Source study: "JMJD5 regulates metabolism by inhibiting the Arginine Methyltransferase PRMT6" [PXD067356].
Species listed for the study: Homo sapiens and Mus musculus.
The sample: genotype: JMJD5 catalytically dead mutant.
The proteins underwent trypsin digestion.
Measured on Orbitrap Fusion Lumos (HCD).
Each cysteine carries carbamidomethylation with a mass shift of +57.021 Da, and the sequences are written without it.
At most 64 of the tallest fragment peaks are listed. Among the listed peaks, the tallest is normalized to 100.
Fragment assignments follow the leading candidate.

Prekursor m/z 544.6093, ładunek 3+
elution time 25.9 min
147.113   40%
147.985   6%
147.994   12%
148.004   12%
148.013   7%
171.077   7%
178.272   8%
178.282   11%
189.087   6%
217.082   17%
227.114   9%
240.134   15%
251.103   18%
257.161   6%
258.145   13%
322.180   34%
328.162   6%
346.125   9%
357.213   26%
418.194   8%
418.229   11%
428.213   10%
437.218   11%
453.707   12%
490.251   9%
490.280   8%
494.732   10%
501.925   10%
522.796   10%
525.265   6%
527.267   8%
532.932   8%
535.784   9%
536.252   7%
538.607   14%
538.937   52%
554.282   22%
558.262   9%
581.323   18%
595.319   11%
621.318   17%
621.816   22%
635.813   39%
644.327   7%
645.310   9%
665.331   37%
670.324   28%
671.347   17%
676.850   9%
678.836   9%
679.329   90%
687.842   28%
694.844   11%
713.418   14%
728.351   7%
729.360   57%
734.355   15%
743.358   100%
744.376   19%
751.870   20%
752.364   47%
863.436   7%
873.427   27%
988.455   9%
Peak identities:
y1: 147.113
y4: 525.265
y10(2+): 645.310
y11(2+): 694.844
b4: 490.280
b5: 621.318
b6: 752.364
b8(2+): 490.251
b9(2+): 554.282
b10(2+): 635.813
b11(2+): 679.329
b12(2+): 743.358
y2-H2O: 257.161
y2-NH3: 258.145
y7-NH3: 863.436
b2-NH3: 227.114
b6-H2O: 734.355
b11-H2O(2+): 670.324
p-H2O(3+): 538.607
p-NH3(3+): 538.937
int. YS: 251.103
Candidates:
1. SRVFMMARQYSQK (99%)
Mods: none
Intensity explained: 48%
Precursor neutral mass: 1630.806 Da